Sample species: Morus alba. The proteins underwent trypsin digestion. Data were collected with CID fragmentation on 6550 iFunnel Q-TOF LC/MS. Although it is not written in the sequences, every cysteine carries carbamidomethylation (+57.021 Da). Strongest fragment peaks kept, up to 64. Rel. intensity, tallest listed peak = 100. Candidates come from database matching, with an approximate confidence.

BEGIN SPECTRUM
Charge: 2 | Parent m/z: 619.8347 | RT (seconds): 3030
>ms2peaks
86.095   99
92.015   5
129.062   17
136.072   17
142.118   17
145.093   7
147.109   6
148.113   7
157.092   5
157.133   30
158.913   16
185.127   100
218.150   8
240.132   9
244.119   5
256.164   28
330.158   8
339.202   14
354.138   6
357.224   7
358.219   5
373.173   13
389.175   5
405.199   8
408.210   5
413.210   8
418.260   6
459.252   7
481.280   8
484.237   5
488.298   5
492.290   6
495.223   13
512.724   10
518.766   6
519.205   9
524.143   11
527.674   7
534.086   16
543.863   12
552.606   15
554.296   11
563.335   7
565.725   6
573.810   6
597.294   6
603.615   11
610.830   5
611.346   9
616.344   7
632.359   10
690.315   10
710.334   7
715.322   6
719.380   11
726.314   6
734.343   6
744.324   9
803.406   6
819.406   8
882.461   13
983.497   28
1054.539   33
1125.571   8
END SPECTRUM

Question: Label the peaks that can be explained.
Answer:
- y(2), 218.150
- y(4), 418.260
- y(6), 632.359
- y(7), 719.380
- y(8), 882.461
- y(9), 983.497
- y(10), 1054.539
- y(11), 1125.571
- b(2), 185.127
- b(3), 256.164
- y(10)-H2O^2, 518.766
- b(4)-H2O, 339.202
- a(2), 157.133
- parent-H2O^2, 610.830
- imm. L/I, 86.095

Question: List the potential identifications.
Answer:
1. IAATYSDVLSAK (0.99)

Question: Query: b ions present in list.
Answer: b2 and b3.

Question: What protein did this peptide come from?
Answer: Leucine aminopeptidase 3 (L484_002874, W9RX96, Morus notabilis), residues 288 to 299.

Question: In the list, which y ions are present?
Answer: y2, y4, y6, y7, y8, y9, y10 and y11.